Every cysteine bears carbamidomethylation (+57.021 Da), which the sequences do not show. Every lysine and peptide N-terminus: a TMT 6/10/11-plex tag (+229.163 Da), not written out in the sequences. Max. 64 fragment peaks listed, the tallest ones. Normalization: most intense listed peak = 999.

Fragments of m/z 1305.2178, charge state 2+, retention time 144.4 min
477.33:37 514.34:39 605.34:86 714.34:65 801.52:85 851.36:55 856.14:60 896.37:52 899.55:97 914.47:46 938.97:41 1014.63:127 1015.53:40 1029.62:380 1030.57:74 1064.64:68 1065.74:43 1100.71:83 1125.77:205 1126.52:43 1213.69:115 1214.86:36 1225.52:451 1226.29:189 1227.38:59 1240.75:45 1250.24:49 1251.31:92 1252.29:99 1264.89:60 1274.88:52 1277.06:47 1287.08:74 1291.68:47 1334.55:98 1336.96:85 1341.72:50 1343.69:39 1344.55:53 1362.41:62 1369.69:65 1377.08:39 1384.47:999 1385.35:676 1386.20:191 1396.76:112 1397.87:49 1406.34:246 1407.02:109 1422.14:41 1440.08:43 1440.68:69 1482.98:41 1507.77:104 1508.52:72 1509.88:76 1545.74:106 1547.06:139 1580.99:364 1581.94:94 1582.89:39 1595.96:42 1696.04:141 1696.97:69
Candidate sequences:
  VANAESLN[Deamidated]AIGVLIYMDQTK (confidence 99%)
Modifications: deamidation on N8 | Elemental formula: C110[13C]8H195N25[15N]2O36S | Theoretical neutral mass: 2608.4188 Da | Error: +0.9 ppm | Share of listed intensity explained: 31% | Bond coverage: 12 of 19 | Taxon: Homo sapiens
Peak assignments:
y_2 477.33
b_3 514.34
y_3 605.34
b_5 714.34
b_6 801.52
b_7 914.47
y_6 1014.63
y_6 13C 1015.53
b_8 1029.62
b_8 13C 1030.57
b_9 1100.71
b_10 1213.69
b_10 13C 1214.86
y_8 1240.75
b_12 1369.69
y_10 1396.76
y_10 13C 1397.87
b_13 1482.98
y_11 1509.88
y_12 1580.99
y_12 13C 1581.94
b_14 1595.96
y_13 1696.04
y_13 13C 1696.97

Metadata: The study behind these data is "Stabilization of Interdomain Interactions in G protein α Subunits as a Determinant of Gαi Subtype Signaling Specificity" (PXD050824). Source species: Homo sapiens. Digestion: trypsin. Instrument: Orbitrap Fusion (fragmentation by CID). MS2 resolution: low (0.5 m/z tolerance).